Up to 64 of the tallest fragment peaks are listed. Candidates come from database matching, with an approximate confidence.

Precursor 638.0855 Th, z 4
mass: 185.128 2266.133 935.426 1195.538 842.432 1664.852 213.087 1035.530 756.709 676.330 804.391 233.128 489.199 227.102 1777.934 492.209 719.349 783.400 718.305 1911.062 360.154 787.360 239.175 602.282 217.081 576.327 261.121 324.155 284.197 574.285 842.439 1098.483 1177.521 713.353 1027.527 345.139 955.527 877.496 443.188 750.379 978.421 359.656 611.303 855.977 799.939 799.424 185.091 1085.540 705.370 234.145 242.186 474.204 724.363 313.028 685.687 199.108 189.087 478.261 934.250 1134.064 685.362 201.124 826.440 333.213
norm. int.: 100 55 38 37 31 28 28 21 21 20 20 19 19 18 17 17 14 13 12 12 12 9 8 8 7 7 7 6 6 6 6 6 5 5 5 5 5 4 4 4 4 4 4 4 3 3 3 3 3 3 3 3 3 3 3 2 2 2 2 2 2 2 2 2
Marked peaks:
y_4: 576.327
y_5: 705.370
y_6: 842.432
y_7++: 478.261
y_9++: 611.303
y_11++: 719.349
y_12++: 783.400
y_13: 1664.852
y_14: 1777.934
y_16++: 1027.527
y_16+++: 685.362
y_18: 2266.133
b_2: 185.128
b_3: 284.197
b_18-NH3++: 1035.530
internal PD-CO: 185.091
internal SE-CO: 189.087
internal PD: 213.087
internal SE: 217.081
internal PDF: 360.154
internal PDFE: 489.199
internal PDFEL: 602.282
Possible peptides:
* IAVPDFELVKSEEHLHELC[+57.0215]RK: confident
Modified residues: carbamidomethylation on C19; Elemental formula: C113H181N31O34S; Mass error: +0.8 ppm; Share of listed intensity explained: 53%; Protein: N5-carboxyaminoimidazole ribonucleotide synthase (purK, A0A060HMB6); Protein positions: 91-111; Species: Nitrososphaera viennensis

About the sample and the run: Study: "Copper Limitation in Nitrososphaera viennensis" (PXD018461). The sample was obtained from Nitrososphaera viennensis EN76. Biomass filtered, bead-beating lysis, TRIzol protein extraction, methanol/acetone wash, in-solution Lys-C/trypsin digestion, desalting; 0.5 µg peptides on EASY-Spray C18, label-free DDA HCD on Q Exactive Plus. Recorded for this sample: strain: EN76; material: cells; treatment: copper limitation (TETA chelator); time: 13 days; extract: TRIzol protein extract. The proteins underwent trypsin digestion. Measured on Q Exactive Plus. Where isotope peaks gave a fragment's charge, it was converted to its singly charged m/z.